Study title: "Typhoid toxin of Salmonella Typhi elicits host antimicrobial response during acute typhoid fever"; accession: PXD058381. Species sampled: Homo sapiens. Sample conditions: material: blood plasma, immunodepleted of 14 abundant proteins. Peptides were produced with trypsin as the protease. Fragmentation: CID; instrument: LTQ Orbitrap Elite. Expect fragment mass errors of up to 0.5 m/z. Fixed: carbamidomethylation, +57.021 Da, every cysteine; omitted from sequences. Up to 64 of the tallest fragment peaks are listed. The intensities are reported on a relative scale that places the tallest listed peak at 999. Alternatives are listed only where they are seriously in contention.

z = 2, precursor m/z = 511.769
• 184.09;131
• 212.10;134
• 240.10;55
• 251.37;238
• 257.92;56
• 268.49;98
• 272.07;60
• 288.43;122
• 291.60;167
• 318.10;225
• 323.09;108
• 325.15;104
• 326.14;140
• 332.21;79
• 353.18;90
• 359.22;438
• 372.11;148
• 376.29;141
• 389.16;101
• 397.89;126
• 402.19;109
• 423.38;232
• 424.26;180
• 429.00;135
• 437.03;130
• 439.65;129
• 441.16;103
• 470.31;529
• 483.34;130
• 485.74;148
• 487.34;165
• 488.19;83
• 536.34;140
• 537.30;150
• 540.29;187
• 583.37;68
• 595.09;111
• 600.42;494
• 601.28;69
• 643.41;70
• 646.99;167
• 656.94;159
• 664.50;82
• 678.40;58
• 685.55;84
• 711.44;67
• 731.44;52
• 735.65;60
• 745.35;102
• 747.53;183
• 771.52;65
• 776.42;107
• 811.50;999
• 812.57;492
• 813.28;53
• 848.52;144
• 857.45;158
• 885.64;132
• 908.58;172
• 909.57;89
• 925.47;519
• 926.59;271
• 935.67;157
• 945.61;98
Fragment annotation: 423.38 -> y3 +FEK, 536.34 -> y4 +L, 664.50 -> y5 +Q, 811.50 -> y6 +F, 925.47 -> y7 +N, 212.10 -> b2 +PN, 359.22 -> b3 +F, 487.34 -> b4 +Q, 600.42 -> b5 +L, 747.53 -> b6 +F, 908.58 -> y7-NH3, 470.31 -> b4-NH3, 583.37 -> b5-NH3, 848.52 -> a7, 601.28 -> b5 iso1, 812.57 -> y6 iso1, 909.57 -> y7-NH3 iso1, 926.59 -> y7 iso1
Candidates, best first:
#1 PNFQLFEK (0.99)
Mods: none
Chemical formula: C49H71N11O13
Theoretical neutral mass: 1021.5233 Da
Bonds covered: 6 of 7
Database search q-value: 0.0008
Protein: Glutathione peroxidase 3 (GPX3, P22352)
Residues: 130-137
Protein's organism: Homo sapiens
Order not fixed by the main ion series: E7-K8